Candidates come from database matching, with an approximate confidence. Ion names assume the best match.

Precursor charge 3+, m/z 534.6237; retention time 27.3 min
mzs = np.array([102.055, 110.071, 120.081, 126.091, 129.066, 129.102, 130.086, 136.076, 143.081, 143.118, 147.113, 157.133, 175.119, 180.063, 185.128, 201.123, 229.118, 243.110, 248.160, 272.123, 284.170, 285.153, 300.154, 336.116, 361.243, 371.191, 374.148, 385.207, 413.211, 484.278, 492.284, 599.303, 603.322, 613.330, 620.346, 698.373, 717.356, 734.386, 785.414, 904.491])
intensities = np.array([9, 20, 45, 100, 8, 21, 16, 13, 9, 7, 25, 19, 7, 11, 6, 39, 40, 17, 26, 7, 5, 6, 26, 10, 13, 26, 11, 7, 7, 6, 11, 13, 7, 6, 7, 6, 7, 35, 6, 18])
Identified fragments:
- 102.055: immonium E
- 126.091: immonium K(ac)-NH3
- 129.102: y(1)-H2O+
- 130.086: y(1)-NH3+
- 143.081: AA internal
- 143.118: immonium K(ac)
- 147.113: y(1)+
- 157.133: AL-CO internal
- 185.128: AL internal
- 201.123: a(2)+
- 229.118: b(2)+
- 243.110: NQ internal
- 248.160: y(2)+
- 272.123: EAA internal
- 285.153: K(+42.01)N internal
- 300.154: b(3)+
- 361.243: y(3)+
- 371.191: b(4)+
- 374.148: NQM internal
- 385.207: DVK(+42.01) internal
- 413.211: K(+42.01)NQ internal
- 484.278: b(5)+
- 492.284: y(4)+
- 599.303: b(6)+
- 603.322: y(5)-NH3+
- 620.346: y(5)+
- 698.373: b(7)+
- 717.356: y(6)-NH3+
- 734.386: y(6)+
- 904.491: y(7)+
Putative peptide: VEAALDVK(+42.01)NQMLTK [99%]
Modifications: acetylation on K8 | Elemental formula: C69H120N18O23S | Calculated mass: 1600.8494 Da | Intensity explained: 81% | Cleavages seen: 12 of 13 | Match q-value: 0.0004 | Protein match: Adenylosuccinate synthetase (purA, Q9X8P6) | Protein positions: 160-173 | Organism: Streptomyces coelicolor | Measured neutral mass: 1600.849 Da | Residues the ladder does not order: V1-E2

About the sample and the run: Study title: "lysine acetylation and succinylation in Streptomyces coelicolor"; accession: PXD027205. The sample was obtained from Streptomyces coelicolor. Sample conditions: strain: M145; material: mycelium cells; medium: TSB with 50 mM glucose; time: log phase, 2 days. Protease used: trypsin. Spectra were acquired by HCD fragmentation; the instrument was Q Exactive HF-X.